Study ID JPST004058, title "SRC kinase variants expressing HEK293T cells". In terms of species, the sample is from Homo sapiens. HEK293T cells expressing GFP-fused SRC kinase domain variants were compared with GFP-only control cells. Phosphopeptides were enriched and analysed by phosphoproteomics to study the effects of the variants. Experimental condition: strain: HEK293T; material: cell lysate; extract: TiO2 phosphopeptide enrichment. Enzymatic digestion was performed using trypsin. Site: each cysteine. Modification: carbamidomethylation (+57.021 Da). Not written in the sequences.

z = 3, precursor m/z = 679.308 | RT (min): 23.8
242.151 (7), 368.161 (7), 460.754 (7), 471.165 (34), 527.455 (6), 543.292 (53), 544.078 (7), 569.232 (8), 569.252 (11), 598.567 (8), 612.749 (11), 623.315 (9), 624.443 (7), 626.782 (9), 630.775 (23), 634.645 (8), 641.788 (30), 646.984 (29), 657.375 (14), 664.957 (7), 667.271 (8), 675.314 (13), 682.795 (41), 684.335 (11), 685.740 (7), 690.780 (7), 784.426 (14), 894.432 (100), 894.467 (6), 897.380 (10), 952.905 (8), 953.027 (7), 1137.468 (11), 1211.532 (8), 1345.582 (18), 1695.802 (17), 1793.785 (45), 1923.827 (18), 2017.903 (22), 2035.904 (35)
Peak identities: y5+ (543.29), y8+ (784.43), y14++ (675.31), y18+ (1793.79), y18++ (897.38), b14++ (690.78), y10-H2O+ (894.47), y18-H3PO4+ (1695.80), y19-H2O++ (952.91), b13-H3PO4+ (1211.53), b14-H3PO4++ (641.79), p+ (2035.90), internal GAL (242.15)
Best candidate: LEDEEARGS(ph)GGAGALPEAAR
Est. probability: 90%
Formula: C79H131N26O35P
Backbone bonds with an ion: 5 of 19
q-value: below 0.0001
Source protein: tRNA (guanosine(18)-2'-O)-methyltransferase TARBP1 (TARBP1, Q13395)
Protein positions: 43-62
Order taken from the database: L1-E2, D3-A6, R7-A12, G13-A14, P16-R20